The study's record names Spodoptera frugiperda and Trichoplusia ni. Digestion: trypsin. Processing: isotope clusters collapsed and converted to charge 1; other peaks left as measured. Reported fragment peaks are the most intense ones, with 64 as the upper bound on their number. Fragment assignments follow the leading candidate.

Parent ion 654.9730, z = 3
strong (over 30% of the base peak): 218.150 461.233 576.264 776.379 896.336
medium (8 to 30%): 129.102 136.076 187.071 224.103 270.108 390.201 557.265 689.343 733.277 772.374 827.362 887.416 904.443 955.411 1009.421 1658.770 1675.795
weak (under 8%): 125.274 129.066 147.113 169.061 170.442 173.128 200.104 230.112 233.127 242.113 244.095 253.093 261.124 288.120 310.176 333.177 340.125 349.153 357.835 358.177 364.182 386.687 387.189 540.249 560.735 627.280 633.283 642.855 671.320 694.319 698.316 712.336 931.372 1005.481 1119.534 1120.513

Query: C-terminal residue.
Lysine, i.e. K.

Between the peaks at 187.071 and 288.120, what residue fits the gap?
Difference 101.049, in line with threonine (T) (residue mass 101.048).

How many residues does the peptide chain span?
The peptide is 19 residues long.

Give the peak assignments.
147.113 [y1] | 218.150 [y2] | 333.177 [y3] | 390.201 [y4] | 461.233 [y5] | 576.264 [y6] | 689.343 [y7] | 776.379 [y8] | 904.443 [y9] | 1005.481 [y10] | 1119.534 [y11] | 1675.795 [y16] | 187.071 [b2] | 288.120 [b3] | 129.102 [y1-H2O] | 887.416 [y9-NH3] | 1658.770 [y16-NH3] | 169.061 [b2-H2O] | 270.108 [b3-H2O] | 627.280 [b6-H2O] | 698.316 [b7-H2O] | 827.362 [b8-NH3] | 129.066 [AG internal] | 200.104 [AQ internal] | 230.112 [TQ internal] | 233.127 [PY-CO internal] | 244.095 [DAG internal] | 261.124 [PY internal] | 358.177 [PPY internal] | 387.189 [SIDA internal] | 671.320 [PPYAQN internal] | 136.076 [immonium Y]

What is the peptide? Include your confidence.
EGTPPYAQNTQSIDAGDAK [99%]